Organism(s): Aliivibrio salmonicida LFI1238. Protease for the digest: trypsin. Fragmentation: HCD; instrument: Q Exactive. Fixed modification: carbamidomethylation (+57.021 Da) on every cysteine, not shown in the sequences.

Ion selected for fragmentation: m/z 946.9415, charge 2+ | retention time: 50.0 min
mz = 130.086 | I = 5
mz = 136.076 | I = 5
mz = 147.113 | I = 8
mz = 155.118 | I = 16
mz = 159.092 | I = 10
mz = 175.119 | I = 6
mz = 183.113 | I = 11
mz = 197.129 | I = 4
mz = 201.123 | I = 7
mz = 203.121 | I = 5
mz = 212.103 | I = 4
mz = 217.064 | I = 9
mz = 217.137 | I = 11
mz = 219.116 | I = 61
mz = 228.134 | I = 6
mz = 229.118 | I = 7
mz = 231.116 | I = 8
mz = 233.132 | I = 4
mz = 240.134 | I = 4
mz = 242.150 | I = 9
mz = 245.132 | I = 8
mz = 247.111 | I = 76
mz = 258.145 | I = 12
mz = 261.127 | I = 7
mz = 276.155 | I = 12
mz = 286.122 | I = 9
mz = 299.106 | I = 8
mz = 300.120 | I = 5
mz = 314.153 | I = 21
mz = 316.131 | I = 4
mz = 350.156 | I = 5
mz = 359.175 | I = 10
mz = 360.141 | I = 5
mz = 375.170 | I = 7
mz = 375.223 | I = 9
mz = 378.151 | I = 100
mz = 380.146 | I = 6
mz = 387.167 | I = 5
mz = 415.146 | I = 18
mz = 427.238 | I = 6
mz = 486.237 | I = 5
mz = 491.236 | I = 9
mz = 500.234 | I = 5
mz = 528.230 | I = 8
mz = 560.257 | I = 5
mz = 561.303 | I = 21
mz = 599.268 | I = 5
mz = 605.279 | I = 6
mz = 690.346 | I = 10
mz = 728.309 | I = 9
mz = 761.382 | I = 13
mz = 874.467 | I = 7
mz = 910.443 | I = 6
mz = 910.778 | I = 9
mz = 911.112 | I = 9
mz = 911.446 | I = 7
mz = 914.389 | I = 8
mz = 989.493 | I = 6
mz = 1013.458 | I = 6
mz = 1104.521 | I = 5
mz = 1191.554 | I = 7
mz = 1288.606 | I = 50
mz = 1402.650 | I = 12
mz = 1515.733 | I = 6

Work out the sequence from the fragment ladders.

In neutral form, the 2+ precursor at m/z 946.9415 has a mass of 1891.868 Da.

y ions in order from the C-terminus, measured from water plus a proton (19.018):
y1 147.113: +128.095 = K
y2 276.155: +129.042 = E
y3 375.223: +99.068 = V
y4 561.303: +186.080 = W
y5 690.346: +129.043 = E
y6 761.382: +71.036 = A
y7 874.467: +113.085 = L/I
y8 989.493: +115.026 = D
y9 1104.521: +115.028 = D
y10 1191.554: +87.033 = S
y11 1288.606: +97.052 = P
y12 1402.650: +114.044 = N
y13 1515.733: +113.083 = L/I
From the last y ion to the whole peptide (MH+): 377.14 = a gap, not read here

In the b series, reading runs from the N-terminus and begins at a proton (1.007):
b2 247.111: +246.104 = perhaps M(+15.99) + V (order unknown)
b3 378.151: +131.040 = M
b4 491.236: +113.085 = L/I
b5 605.279: +114.043 = N

These singly charged ions give only part of the sequence: (246.104 Da)MLNPSDDLAEWVEK. I and L are not distinguished.

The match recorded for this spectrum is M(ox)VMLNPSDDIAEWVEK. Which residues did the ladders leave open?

246.104: M(ox)V, 246.104 by calculation
Total: 1891.870 Da calculated, 1891.868 Da from the precursor.

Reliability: 85%
Could also be: MVM(ox)LNPSDDIAEWVEK (prob. 15%)
Ions assigned, taking the likeliest candidate: 378.15 b3, 247.11 b2, 219.12 a2, 1288.61 y11, 561.30 y4, 314.15 b3-CH4SO, 415.15 internal PSDD, 761.38 y6, 276.16 y2, 1402.65 y12, 258.15 y2-H2O, 183.11 b2-CH4SO, 217.14 internal ML-CO, 690.35 y5, 159.09 imm W, 359.18 internal MLN, 375.22 y3, 491.24 b4, 245.13 internal ML, 147.11 y1, 528.23 internal PSDDI, 231.12 internal VM, 1191.55 y10, 874.47 y7, 229.12 internal DI, 201.12 internal DI-CO, 427.24 b4-CH4SO, 228.13 internal LN, 989.49 y8, 605.28 b5, 1515.73 y13, 486.24 internal AEWV, 599.27 internal PSDDIA, 203.12 internal VM-CO, 360.14 b3-H2O, 387.17 internal AEW, 300.12 internal PSD, 1104.52 y9, 130.09 y1-NH3, 350.16 a3, 212.10 internal NP, 316.13 internal EW